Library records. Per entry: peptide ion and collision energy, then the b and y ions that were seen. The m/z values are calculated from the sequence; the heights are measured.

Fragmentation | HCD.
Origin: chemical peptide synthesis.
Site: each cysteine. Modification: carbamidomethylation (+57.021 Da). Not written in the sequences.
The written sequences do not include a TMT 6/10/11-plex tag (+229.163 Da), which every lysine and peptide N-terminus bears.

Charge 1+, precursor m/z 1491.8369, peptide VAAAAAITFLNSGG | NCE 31
329.239: 0.13 <b1>
400.276: 0.14 <b2>
471.313: 0.26 <b3>
542.350: 0.34 <b4>
613.387: 0.45 <b5>
684.424: 1.00 <b6>
797.508: 0.60 <b7>
898.556: 0.37 <b8>
1045.624: 0.11 <b9>
1158.708: 0.20 <b10>
1272.751: 0.10 <b11>

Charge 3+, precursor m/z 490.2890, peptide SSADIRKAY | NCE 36
182.081: 0.02 <y1>
317.202: 0.02 <b1>
404.234: 0.03 <b2>
430.245: 0.01 <b6(2+)>
440.284: 1.00 <y5(2+)>
475.271: 0.05 <b3>
576.832: 0.02 <y8(2+)>
590.298: 0.66 <b4>
610.376: 0.06 <y3>

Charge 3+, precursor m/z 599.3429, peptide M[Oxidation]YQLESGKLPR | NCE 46
175.119: 1.00 <y1>
272.172: 0.95 <y2>
371.760: 0.03 <y4(2+)>
377.206: 0.34 <b1>
385.256: 0.22 <y3>
400.271: 0.29 <y5(2+)>
443.787: 0.68 <y6(2+)>
540.269: 0.17 <b2>
564.851: 0.17 <y8(2+)>
628.880: 0.18 <y9(2+)>
668.328: 0.18 <b3>
710.411: 0.29 <y10(2+)>
742.514: 0.05 <y4>
799.535: 0.18 <y5>
886.567: 0.45 <y6>
1015.610: 0.45 <y7>
1128.694: 0.41 <y8>
1256.752: 0.14 <y9>

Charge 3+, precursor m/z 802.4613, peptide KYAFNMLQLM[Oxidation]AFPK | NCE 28
237.168: 0.02 <y2(2+)>
310.702: 0.02 <y3(2+)>
376.276: 0.09 <y1>
411.268: 0.01 <b3(2+)>
419.738: 0.02 <y5(2+)>
473.328: 1.00 <y2>
476.280: 0.04 <y6(2+)>
484.802: 0.03 <b4(2+)>
540.310: 0.03 <y7(2+)>
541.824: 0.09 <b5(2+)>
587.428: 0.02 <b1>
596.852: 0.01 <y8(2+)>
607.344: 0.30 <b6(2+)>
620.397: 0.30 <y3>
663.886: 0.48 <b7(2+)>
691.434: 0.32 <y4>
719.393: 0.02 <y10(2+)>
727.915: 1.00 <b8(2+)>
784.457: 0.67 <b9(2+)>
821.529: 0.01 <b3>
838.469: 0.22 <y5>
857.975: 0.39 <b10(2+)>
893.493: 0.34 <b11(2+)>
951.553: 0.12 <y6>
967.028: 0.19 <b12(2+)>
968.597: 0.01 <b4>
1079.612: 0.06 <y7>
1082.640: 0.02 <b5>
1192.696: 0.01 <y8>
1213.680: 0.03 <b6>
1326.764: 0.05 <b7>
1454.823: 0.04 <b8>

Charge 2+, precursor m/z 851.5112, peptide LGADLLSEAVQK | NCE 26
343.254: 0.28 <b1>
376.276: 0.29 <y1>
400.276: 0.07 <b2>
471.313: 0.15 <b3>
504.334: 0.26 <y2>
586.340: 1.00 <b4>
603.403: 0.17 <y3>
674.440: 0.36 <y4>
699.424: 0.26 <b5>
803.482: 0.08 <y5>
812.508: 0.31 <b6>
890.514: 0.43 <y6>
899.540: 0.08 <b7>
1003.599: 0.18 <y7>
1028.583: 0.24 <b8>
1099.620: 0.08 <b9>
1116.683: 0.70 <y8>
1231.710: 0.07 <y9>
1326.747: 0.27 <b11>
1359.768: 0.22 <y11>

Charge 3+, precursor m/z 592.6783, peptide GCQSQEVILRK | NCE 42
266.692: 0.02 <y2(2+)>
287.192: 0.20 <b1>
323.234: 0.07 <y3(2+)>
376.276: 1.00 <y1>
379.776: 0.07 <y4(2+)>
429.310: 0.45 <y5(2+)>
447.222: 0.34 <b2>
493.832: 0.02 <y6(2+)>
532.377: 0.07 <y2>
557.861: 0.05 <y7(2+)>
575.281: 0.41 <b3>
601.377: 0.07 <y8(2+)>
645.461: 0.07 <y3>
662.313: 0.27 <b4>
665.406: 0.07 <y9(2+)>
700.880: 0.07 <b10(2+)>
745.422: 0.07 <y10(2+)>
758.545: 0.05 <y4>
790.372: 0.27 <b5>
857.613: 0.07 <y5>
919.414: 0.48 <b6>
986.656: 0.07 <y6>
1018.482: 0.20 <b7>
1114.715: 0.05 <y7>
1131.567: 0.05 <b8>
1201.747: 0.07 <y8>

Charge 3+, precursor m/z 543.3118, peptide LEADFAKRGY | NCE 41
182.081: 0.08 <y1>
239.103: 0.06 <y2>
343.254: 0.28 <b1>
376.734: 0.02 <y4(2+)>
395.204: 0.07 <y3>
412.253: 0.04 <y5(2+)>
472.297: 0.40 <b2>
485.787: 0.95 <y6(2+)>
578.819: 0.11 <y8(2+)>
617.366: 0.11 <b7(2+)>
643.341: 0.08 <y9(2+)>
658.361: 1.00 <b4>
805.429: 0.11 <b5>
823.499: 0.02 <y5>
876.466: 0.07 <b6>
970.567: 0.03 <y6>
1085.594: 0.02 <y7>
1156.631: 0.03 <y8>
1285.674: 0.03 <y9>

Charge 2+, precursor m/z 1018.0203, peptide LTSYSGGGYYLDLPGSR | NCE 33
175.119: 0.08 <y1>
262.151: 0.01 <y2>
343.254: 0.24 <b1>
416.225: 0.22 <y4>
444.302: 0.13 <b2>
529.309: 1.00 <y5>
531.334: 0.11 <b3>
644.336: 0.04 <y6>
694.397: 0.09 <b4>
781.429: 0.07 <b5>
838.451: 0.03 <b6>
895.472: 0.03 <b7>
920.484: 0.03 <y8>
952.494: 0.05 <b8>
1083.547: 0.01 <y9>
1115.557: 0.08 <b9>
1140.568: 0.01 <y10>
1197.590: 0.02 <y11>
1254.611: 0.04 <y12>
1278.620: 0.05 <b10>
1341.643: 0.06 <y13>
1391.704: 0.02 <b11>
1504.707: 0.02 <y14>
1506.731: 0.21 <b12>
1591.739: 0.03 <y15>
1619.815: 0.04 <b13>
1692.786: 0.04 <y16>

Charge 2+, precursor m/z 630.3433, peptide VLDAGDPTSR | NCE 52
175.119: 0.61 <y1>
262.151: 0.15 <y2>
329.239: 0.45 <b1>
363.199: 0.05 <y3>
442.323: 0.14 <b2>
460.251: 1.00 <y4>
557.350: 0.48 <b3>
628.387: 0.06 <b4>
685.408: 0.07 <b5>
703.337: 0.03 <y7>
800.435: 0.12 <b6>

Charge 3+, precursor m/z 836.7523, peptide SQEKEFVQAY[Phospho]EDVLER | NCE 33
175.119: 0.78 <y1>
304.162: 0.19 <y2>
317.202: 0.13 <b1>
417.246: 0.21 <y3>
445.261: 0.08 <b2>
466.284: 0.15 <b4(2+)>
516.314: 1.00 <y4>
530.806: 0.63 <b5(2+)>
574.303: 0.15 <b3>
604.340: 0.80 <b6(2+)>
631.341: 0.16 <y5>
653.874: 0.87 <b7(2+)>
717.903: 0.72 <b8(2+)>
753.422: 0.37 <b9(2+)>
760.384: 0.06 <y6>
874.937: 0.13 <b10(2+)>
939.458: 0.15 <b11(2+)>
967.977: 0.09 <y13(2+)>
996.971: 0.83 <b12(2+)>
1003.413: 0.11 <y7>
1032.498: 0.08 <y14(2+)>
1046.506: 0.24 <b13(2+)>
1074.450: 0.26 <y8>
1103.048: 0.09 <b14(2+)>
1167.569: 0.26 <b15(2+)>
1207.672: 0.04 <b6>
1301.577: 0.08 <y10>
1306.741: 0.05 <b7>
1448.646: 0.09 <y11>

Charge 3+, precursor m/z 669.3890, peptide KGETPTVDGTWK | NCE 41
294.218: 0.05 <b1(2+)>
322.728: 0.10 <b2(2+)>
376.276: 1.00 <y1>
387.250: 0.95 <b3(2+)>
437.774: 0.43 <b4(2+)>
486.300: 0.11 <b5(2+)>
536.824: 0.51 <b6(2+)>
562.355: 0.66 <y2>
586.358: 0.06 <b7(2+)>
587.428: 0.20 <b1>
643.871: 0.33 <b8(2+)>
663.403: 0.23 <y3>
672.382: 0.13 <b9(2+)>
720.424: 0.85 <y4>
773.492: 0.39 <b3>
835.451: 0.50 <y5>
874.540: 0.22 <b4>
934.520: 0.17 <y6>
1035.567: 0.10 <y7>
1072.640: 0.08 <b6>
1132.620: 0.17 <y8>
1286.736: 0.10 <b8>

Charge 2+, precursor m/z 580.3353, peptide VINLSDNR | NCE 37
175.119: 0.44 <y1>
289.162: 1.00 <y2>
329.239: 0.31 <b1>
404.189: 0.02 <y3>
442.323: 0.15 <b2>
491.221: 0.02 <y4>
556.366: 0.25 <b3>
604.305: 0.05 <y5>
669.450: 0.11 <b4>
718.348: 0.07 <y6>
756.482: 0.05 <b5>
831.432: 0.15 <y7>
871.509: 0.32 <b6>

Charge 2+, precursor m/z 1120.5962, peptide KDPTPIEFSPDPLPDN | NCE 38
133.061: 0.03 <y1>
248.088: 0.17 <y2>
345.140: 0.99 <y3>
458.225: 0.05 <y4>
555.277: 0.08 <y5>
587.428: 0.23 <b1>
693.905: 0.25 <b8(2+)>
702.455: 1.00 <b2>
737.421: 0.23 <b9(2+)>
767.357: 0.03 <y7>
799.508: 0.02 <b3>
843.461: 0.22 <b11(2+)>
891.988: 0.02 <b12(2+)>
900.555: 0.20 <b4>
1110.692: 0.08 <b6>
1239.735: 0.13 <b7>
1386.803: 0.06 <b8>
1473.835: 0.06 <b9>
1685.915: 0.03 <b11>